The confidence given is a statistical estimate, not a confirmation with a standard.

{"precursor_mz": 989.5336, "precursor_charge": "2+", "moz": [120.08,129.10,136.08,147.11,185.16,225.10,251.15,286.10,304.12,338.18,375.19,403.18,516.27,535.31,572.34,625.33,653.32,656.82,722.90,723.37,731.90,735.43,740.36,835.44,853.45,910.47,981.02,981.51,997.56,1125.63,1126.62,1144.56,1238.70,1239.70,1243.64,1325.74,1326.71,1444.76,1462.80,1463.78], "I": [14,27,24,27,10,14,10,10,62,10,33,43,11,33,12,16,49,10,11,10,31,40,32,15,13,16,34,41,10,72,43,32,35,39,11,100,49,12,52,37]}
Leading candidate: STDVLHSLGAYVSLSSTIK, near certain
PTMs: none; Elemental formula: C87H144N22O30; Theoretical neutral mass: 1977.0419 Da; Source protein: Thiohydroximate-O-sulfate sulfur/sulfate-lyase (nitrile-forming) NSP1 (NSP1, Q9SDM9); Taxon: Arabidopsis thaliana; Measured neutral mass: 1977.053 Da; Stretches of unproven order: S1-D3, S13-L14, S15-I18
Annotated peaks:
- y1-18, 129.10
- immonium Y, 136.08
- y1, 147.11
- internal HS, 225.10
- internal LH, 251.15
- b3-18, 286.10
- b3, 304.12
- internal LHS, 338.18
- a4, 375.19
- b4, 403.18
- b5, 516.27
- y5, 535.31
- a6, 625.33
- b6, 653.32
- b13-18(2+), 656.82
- y14-18(2+), 722.90
- y14(2+), 731.90
- y7, 735.43
- b7, 740.36
- b8-18, 835.44
- b8, 853.45
- b9, 910.47
- prec-17(2+), 981.02
- b10, 981.51
- y9, 997.56
- y11, 1125.63
- b11, 1144.56
- y12, 1238.70
- y12 iso1, 1239.70
- b12, 1243.64
- y13, 1325.74
- y14, 1462.80

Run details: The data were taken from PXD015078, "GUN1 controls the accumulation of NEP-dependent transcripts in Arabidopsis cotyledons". Taxonomy: Arabidopsis thaliana. Enzyme used for proteolysis: trypsin. Mass spectrometer used: Q Exactive.